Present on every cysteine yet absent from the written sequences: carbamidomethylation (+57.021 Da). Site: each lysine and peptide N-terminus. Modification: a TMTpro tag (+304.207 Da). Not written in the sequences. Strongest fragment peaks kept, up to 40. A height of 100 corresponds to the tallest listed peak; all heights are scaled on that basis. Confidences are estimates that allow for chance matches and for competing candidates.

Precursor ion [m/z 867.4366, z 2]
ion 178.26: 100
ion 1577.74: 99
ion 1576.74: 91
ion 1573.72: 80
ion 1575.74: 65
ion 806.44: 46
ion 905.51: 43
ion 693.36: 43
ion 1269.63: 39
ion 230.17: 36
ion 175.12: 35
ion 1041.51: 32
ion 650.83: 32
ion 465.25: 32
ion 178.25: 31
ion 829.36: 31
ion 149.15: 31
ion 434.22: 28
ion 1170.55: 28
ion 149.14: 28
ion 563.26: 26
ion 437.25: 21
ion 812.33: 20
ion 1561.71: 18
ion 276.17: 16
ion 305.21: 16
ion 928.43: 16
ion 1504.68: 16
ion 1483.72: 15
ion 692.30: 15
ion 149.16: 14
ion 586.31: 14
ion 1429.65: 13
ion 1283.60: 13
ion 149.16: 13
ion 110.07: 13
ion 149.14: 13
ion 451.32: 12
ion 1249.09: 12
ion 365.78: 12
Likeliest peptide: CVELVHEEMQR
Probability: 99%
PTMs: only the fixed ones; Chemical formula: C66[13C]7H121N19[15N]2O23S2; Source protein: Dynamin-1-like protein (Dnm1l, Q8K1M6); Location: 431-441; Species: Mus musculus; Observed mass: 1732.859 Da; Order not shown by the fragments: M9-Q10
Explained peaks: [(175.12, "y1"), (434.22, "y3"), (563.26, "y4"), (692.30, "y5"), (829.36, "y6"), (928.43, "y7"), (1041.51, "y8"), (1170.55, "y9"), (1269.63, "y10"), (465.25, "b1"), (693.36, "b3"), (806.44, "b4"), (905.51, "b5"), (586.31, "b7^2"), (650.83, "b8^2"), (812.33, "y6-NH3"), (437.25, "a1"), (110.07, "immonium H"), (305.21, "cleaved tag")]

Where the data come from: The material is from Mus musculus. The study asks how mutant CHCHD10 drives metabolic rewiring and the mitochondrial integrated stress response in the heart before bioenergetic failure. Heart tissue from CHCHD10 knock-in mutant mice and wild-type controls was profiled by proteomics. Recorded for this sample: material: heart. The proteins underwent trypsin digestion. MS/MS on Orbitrap Fusion Lumos, fragmentation by HCD.